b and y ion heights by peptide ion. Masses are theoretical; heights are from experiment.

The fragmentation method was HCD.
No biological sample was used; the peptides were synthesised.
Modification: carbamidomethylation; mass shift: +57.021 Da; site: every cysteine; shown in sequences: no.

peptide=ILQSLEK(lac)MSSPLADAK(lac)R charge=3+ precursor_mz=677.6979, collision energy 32
175.119 471 y1
227.175 266 b2
316.672 7 y5 2+
355.234 190 b3
373.214 16 y6 2+
421.740 734 y7 2+
442.266 168 b4
442.758 84 b7 2+
446.272 289 y3
465.256 47 y8 2+
508.278 24 b8 2+
508.772 14 y9 2+
555.350 194 b5
561.299 428 y4
574.292 52 y10 2+
632.336 929 y5
643.837 6 b11 2+
674.350 69 y11 2+
684.393 443 b6
700.379 36 b12 2+
745.420 254 y6
842.473 999 y7
884.509 205 b7
929.505 313 y8
1015.549 32 b8
1016.537 317 y9
1147.578 113 y10
1347.694 26 y11
1476.736 12 y12

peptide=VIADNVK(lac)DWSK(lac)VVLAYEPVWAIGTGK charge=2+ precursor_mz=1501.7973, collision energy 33
147.113 152 y1
213.160 146 b2
362.203 421 y4
475.287 354 y5
513.267 245 b5
546.325 367 y6
732.404 260 y7
801.948 999 y15 2+
928.525 500 y9
1291.668 219 y12

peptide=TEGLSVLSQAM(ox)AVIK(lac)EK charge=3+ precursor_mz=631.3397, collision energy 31
147.113 733 y1
231.098 999 b2
276.155 379 y2
288.119 939 b3
295.181 44 y4 2+
380.234 40 y6 2+
453.752 48 y7 2+
476.271 561 y3
488.235 200 b5
587.304 296 b6
589.356 786 y4
653.358 77 y11 2+
688.424 117 y5
700.388 177 b7
759.461 614 y6
787.420 173 b8
873.453 36 b16 2+
906.496 323 y7
915.478 64 b9
977.534 356 y8
986.515 63 b10
1105.592 121 y9
1192.624 27 y10
1305.708 19 y11

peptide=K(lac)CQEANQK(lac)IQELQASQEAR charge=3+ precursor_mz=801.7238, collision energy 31
175.119 594 y1
246.156 466 y2
331.167 16 y6 2+
375.199 268 y3
395.196 78 y7 2+
503.257 91 y4
566.259 112 b8 2+
590.289 627 y5
661.326 935 y6
686.830 62 b10 2+
789.385 999 y7
800.918 106 y13 2+
902.469 707 y8
1014.986 14 b16 2+
1031.512 415 y9
1102.024 91 y18 2+
1131.510 13 b8
1159.570 819 y10
1272.654 339 y11
1472.770 16 y12

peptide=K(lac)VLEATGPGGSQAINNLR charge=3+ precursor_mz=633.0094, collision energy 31
175.119 486 y1
288.203 247 y2
300.192 234 b2
350.709 32 y6 2+
402.246 74 y3
413.276 136 b3
434.742 19 b8 2+
463.253 94 b9 2+
516.289 529 y4
542.318 73 b4
563.802 551 y11 2+
592.313 273 y12 2+
599.309 67 b12 2+
613.356 53 b5
629.373 584 y5
700.410 999 y6
771.425 430 b7
799.418 109 y16 2+
828.469 437 y7
915.501 65 y8
925.499 13 b9
972.522 196 y9
1029.544 122 y10
1126.596 68 y11
1183.618 56 y12
1197.611 26 b12
1355.703 10 y14

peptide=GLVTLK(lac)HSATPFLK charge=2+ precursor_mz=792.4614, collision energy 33
147.113 521 y1
171.113 404 b2
260.197 515 y2
270.181 287 b3
371.229 498 b4
407.265 97 y3
450.751 55 y8 2+
484.313 104 b5
504.318 970 y4
550.809 208 y9 2+
589.332 76 b11 2+
605.366 160 y5
607.351 71 y10 2+
657.874 309 y11 2+
676.403 175 y6
684.429 100 b6
707.409 187 y12 2+
763.435 644 y7
763.951 38 y13 2+
821.488 235 b7
900.494 999 y8
908.520 131 b8
979.557 183 b9
1080.605 482 b10
1100.610 601 y9
1213.694 299 y10
1314.742 488 y11
1324.726 235 b12
1413.810 69 y12
1437.810 72 b13

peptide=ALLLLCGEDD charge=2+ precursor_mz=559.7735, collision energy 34
134.045 356 y1
185.128 608 b2
249.072 578 y2
298.213 999 b3
378.114 16 y3
411.297 286 b4
435.136 55 y4
524.381 29 b5
595.166 194 y5
708.250 58 y6
741.433 14 b7

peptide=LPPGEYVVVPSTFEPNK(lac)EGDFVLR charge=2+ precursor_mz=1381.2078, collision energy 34
175.119 249 y1
211.144 394 b2
288.203 76 y2
308.197 90 b3
365.218 60 b4
387.271 60 y3
494.261 133 b5
534.340 956 y4
649.367 63 y5
657.324 168 b6
706.388 389 y6
756.393 469 b7
835.431 71 y7
855.461 403 b8
954.529 297 b9
1035.547 77 y8
1246.643 684 y10
1375.685 84 y11
1522.754 72 y12
1623.801 64 y13
1710.833 71 y14
1807.886 999 y15
1906.954 158 y16

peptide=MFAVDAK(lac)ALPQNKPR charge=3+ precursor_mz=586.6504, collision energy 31
175.119 999 y1
272.172 321 y2
279.116 241 b2
321.688 56 y5 2+
350.153 412 b3
370.214 206 y6 2+
400.267 26 y3
418.205 20 b7 2+
426.756 46 y7 2+
453.723 44 b8 2+
462.275 75 y8 2+
514.310 90 y4
562.333 158 y9 2+
597.851 102 y10 2+
642.368 33 y5
704.899 229 y12 2+
739.421 867 y6
740.418 707 y13 2+
813.952 147 y14 2+
835.402 56 b7
852.505 141 y7
906.439 229 b8
923.542 270 y8
1123.658 48 y9
1194.695 13 y10
1309.722 40 y11

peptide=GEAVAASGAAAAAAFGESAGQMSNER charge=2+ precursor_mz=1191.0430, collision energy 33
175.119 361 y1
187.071 346 b2
258.108 809 b3
304.162 110 y2
357.177 151 b4
418.204 111 y3
428.214 219 b5
499.251 98 b6
505.237 309 y4
636.277 162 y5
643.305 127 b8
714.342 262 b9
785.379 170 b10
821.357 337 y7
856.416 119 b11
892.394 330 y8
927.453 105 b12
979.426 553 y9
1108.469 140 y10
1165.490 982 y11
1312.559 768 y12
1383.596 866 y13
1454.633 999 y14
1525.670 732 y15
1596.707 675 y16
1667.744 464 y17
1738.781 206 y18
1795.803 330 y19
1882.835 286 y20
1953.872 98 y21

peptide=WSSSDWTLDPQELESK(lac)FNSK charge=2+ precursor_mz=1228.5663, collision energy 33
147.113 98 y1
234.145 115 y2
274.119 140 b2
348.188 165 y3
495.256 220 y4
563.210 203 b5
695.372 149 y5
782.404 382 y6
850.337 47 b7
911.447 252 y7
1024.531 215 y8
1153.573 109 y9
1378.685 999 y11
1493.712 217 y12
1606.796 130 y13
1707.844 82 y14